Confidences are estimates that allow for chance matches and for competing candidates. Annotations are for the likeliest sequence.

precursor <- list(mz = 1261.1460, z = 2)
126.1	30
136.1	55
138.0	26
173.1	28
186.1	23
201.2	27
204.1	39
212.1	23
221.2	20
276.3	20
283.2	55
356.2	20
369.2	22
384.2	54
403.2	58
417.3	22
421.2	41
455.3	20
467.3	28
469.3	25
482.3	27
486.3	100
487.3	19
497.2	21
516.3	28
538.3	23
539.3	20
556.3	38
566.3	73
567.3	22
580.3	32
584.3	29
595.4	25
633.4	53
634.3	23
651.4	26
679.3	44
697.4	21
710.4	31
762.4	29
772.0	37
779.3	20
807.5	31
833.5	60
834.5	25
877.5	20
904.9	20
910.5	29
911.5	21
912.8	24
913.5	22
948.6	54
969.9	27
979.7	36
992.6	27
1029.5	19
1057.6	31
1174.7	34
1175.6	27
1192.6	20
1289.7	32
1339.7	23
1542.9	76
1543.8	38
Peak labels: imm Y at 136.1 | a2 at 173.1 | b2 at 201.2 | y2 at 276.3 | b4-H2O at 403.2 | b4 at 421.2 | y4-NH3 at 469.3 | y4 at 486.3 | y4 isotope at 487.3 | a5 at 556.3 | b5-H2O at 566.3 | b5-H2O isotope at 567.3 | b5 at 584.3 | y5 at 633.4 | y5 isotope at 634.3 | b6-H2O at 679.3 | b6 at 697.4 | y6 at 762.4 | y14++ at 772.0 | y15++ at 807.5 | y7 at 833.5 | y7 isotope at 834.5 | y8 at 948.6 | y18++ at 969.9 | b9 at 979.7 | y10 at 1174.7 | y10 isotope at 1175.6 | y11 at 1289.7 | y14 at 1542.9 | y14 isotope at 1543.8
Sequences that fit: {"TVYGYLPNAPGVDLIDAEFPLEK": 0.99}
PTMs: none
Formula: C118H177N25O36
Calculated monoisotopic mass: 2520.2788 Da
Error: -0.5 ppm
Matched intensity: 57%
Backbone bonds with an ion: 14 of 22
Taxon: Exaiptasia diaphana

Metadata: Species: Exaiptasia diaphana. The sample: material: host tissue fraction (symbionts removed). Proteolysis was carried out with trypsin. Measured on Orbitrap Fusion Lumos (HCD). Fragment tolerance: 0.5 m/z.